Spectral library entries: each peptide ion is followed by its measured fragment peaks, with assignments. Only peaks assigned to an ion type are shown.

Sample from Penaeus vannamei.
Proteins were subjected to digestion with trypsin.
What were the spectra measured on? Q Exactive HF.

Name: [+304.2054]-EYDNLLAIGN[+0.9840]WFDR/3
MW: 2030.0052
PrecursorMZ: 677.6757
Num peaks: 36
136.076 73 imm(Y)
157.134 138 internal LA-CO
158.093 29 y1-NH3
159.092 72 imm(W)
175.119 425 y1
185.129 80 internal LA
230.077 46 internal DN
263.102 27 internal FD
273.119 31 y2-NH3
279.097 37 internal YD
290.146 40 y2
359.133 31 internal GN[+0.9840]W
393.141 66 internal YDN
420.183 52 y3-NH3
434.251 320 b1
437.214 87 y3
597.315 103 b2
606.269 38 y4-NH3
623.293 921 y4
712.341 244 b3
720.314 27 y5-H2O
721.295 34 y5-NH3
738.320 175 y5
778.314 38 y6-NH3
795.342 585 y6
808.378 25 b4-H2O
809.365 27 b4-NH3
826.385 999 b4
908.426 235 y7
911.471 150 a5
922.449 27 b5-NH3
939.469 710 b5
979.462 302 y8
1052.554 138 b6
1092.545 91 y9
1123.591 137 b7
Posterior probability: 99%

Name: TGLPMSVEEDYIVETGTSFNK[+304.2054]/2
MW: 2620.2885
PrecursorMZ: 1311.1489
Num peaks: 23
136.076 339 imm(Y)
272.161 200 b3
298.121 662 internal PMS-H2O
316.131 799 internal PMS
369.209 222 b4
415.202 295 internal PMSV
451.316 999 y1
500.256 166 b5
544.244 398 internal PMSVE
565.359 690 y2
668.351 178 b7-H2O
673.287 281 internal PMSVEE
712.431 301 y3
799.462 429 y4
900.513 230 y5
957.531 599 y6
1058.578 707 y7
1169.599 217 y8-H2O
1187.618 761 y8
1286.688 834 y9
1399.775 372 y10
1562.852 162 y11
1677.859 159 y12
Posterior probability: 99%